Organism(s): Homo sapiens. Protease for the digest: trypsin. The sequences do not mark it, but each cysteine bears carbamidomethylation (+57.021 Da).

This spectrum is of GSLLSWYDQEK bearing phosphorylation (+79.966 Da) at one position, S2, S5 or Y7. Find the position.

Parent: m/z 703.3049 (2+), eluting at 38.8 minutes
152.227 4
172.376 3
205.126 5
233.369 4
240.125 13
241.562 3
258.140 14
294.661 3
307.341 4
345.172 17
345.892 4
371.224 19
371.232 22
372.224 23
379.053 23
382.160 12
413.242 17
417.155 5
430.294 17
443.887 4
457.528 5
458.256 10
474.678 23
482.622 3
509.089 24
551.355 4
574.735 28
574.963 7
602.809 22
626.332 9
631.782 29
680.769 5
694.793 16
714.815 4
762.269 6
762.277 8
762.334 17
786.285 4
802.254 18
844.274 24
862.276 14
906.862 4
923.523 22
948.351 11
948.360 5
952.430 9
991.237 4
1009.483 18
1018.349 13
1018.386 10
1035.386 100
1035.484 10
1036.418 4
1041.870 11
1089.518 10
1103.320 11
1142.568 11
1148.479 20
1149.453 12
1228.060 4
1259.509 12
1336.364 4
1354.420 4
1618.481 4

GSLLSWY[Phospho]DQEK, with Y7 as the site. The site that agrees with b5 at 458.256, y6++ at 474.678 and y6 at 948.351 is Y7 and not S5. It is Y7, and not S2, that fits y6++ at 474.678, y8++ at 574.735 and y7 at 1035.386.

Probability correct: 0.99
Identified fragments: 258.140 b3, 371.232 b4, 458.256 b5, 474.678 y6++, 574.735 y8++, 626.332 b6-H2O, 694.793 p-NH3++, 762.269 y5, 948.351 y6, 1018.349 y7-NH3, 1035.386 y7, 1148.479 y8, 1259.509 b10